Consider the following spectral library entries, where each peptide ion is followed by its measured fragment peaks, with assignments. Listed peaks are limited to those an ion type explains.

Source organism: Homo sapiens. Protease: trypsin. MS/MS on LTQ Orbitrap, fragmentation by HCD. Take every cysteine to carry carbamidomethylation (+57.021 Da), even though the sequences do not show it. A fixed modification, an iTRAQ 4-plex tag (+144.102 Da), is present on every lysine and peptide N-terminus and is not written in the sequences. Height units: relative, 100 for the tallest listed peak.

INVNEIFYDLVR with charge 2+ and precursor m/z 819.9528
120.081 100 F immonium
136.076 48 Y immonium
145.108 32 whole tag
175.119 43 y1
274.187 12 y2
372.237 28 b2
387.271 74 y3
443.311 42 a3
471.304 30 b3
585.350 25 b4
665.362 10 y5
714.392 35 b5
812.429 12 y6
Confidence: very high

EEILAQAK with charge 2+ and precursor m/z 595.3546
145.109 44 whole tag
246.157 11 a1
274.152 25 b1
291.215 88 y1
362.252 97 y2
375.200 16 a2
403.195 100 b2
472.301 24 y3-H2O
473.284 69 y3-NH3
488.284 29 a3
490.311 19 y3
516.279 80 b3
561.348 86 y4
586.353 12 p-H2O(2+)
586.846 17 p-NH3(2+)
629.363 34 b4
674.432 77 y5
700.400 23 b5
787.516 13 y6
916.562 9 y7
Confidence: very high